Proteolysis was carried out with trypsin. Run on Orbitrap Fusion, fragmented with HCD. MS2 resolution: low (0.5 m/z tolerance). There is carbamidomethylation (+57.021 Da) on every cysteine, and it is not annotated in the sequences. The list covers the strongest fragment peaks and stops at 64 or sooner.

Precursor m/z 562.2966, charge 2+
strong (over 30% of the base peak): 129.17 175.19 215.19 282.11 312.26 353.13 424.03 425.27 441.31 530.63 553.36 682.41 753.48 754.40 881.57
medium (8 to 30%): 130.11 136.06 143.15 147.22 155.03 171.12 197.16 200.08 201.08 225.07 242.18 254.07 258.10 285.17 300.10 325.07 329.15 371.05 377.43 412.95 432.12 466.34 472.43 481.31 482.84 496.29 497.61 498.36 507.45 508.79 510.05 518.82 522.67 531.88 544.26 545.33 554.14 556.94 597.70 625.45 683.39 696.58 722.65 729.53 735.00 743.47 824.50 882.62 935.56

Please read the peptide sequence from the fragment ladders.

Since the precursor at m/z 562.2966 has charge 2+, its neutral mass is 1122.579 Da.

The y ladder begins at 19.018 (water plus a proton) and is read from the C-terminus:
y1 175.19: +156.17 = R
y2 312.26: +137.07 = H
y3 425.27: +113.01 = L/I
y4 496.29: +71.02 = A
y5 625.45: +129.16 = E
y6 682.41: +56.96 = G
y7 753.48: +71.07 = A
y8 824.50: +71.02 = A
y9 881.57: +57.07 = G
Remainder from the last y ion to MH+: 242.02 = a gap consistent with E + L/I, or K/Q + N

Result: <gap 242.02>GAAGEALHR, incomplete where a mass is shown. I and L are not distinguished.

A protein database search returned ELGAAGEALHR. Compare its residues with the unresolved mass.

EL accounts for the 242.02 gap (calc. 242.127).
Total: 1122.578 Da calculated, 1122.579 Da from the precursor.

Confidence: confident
Assigned peaks:
682.41 → y6
441.31 → y9²⁺
753.48 → y7
215.19 → a2
881.57 → y9
553.36 → precursor-H2O²⁺
175.19 → y1
282.11 → b3-H2O
425.27 → y3
754.40 → y7 M+1
312.26 → y2
496.29 → y4
377.43 → y7²⁺
412.95 → y8²⁺
683.39 → y6 M+1
824.50 → y8
300.10 → b3
625.45 → y5
882.62 → y9 M+1
481.31 → b6-H2O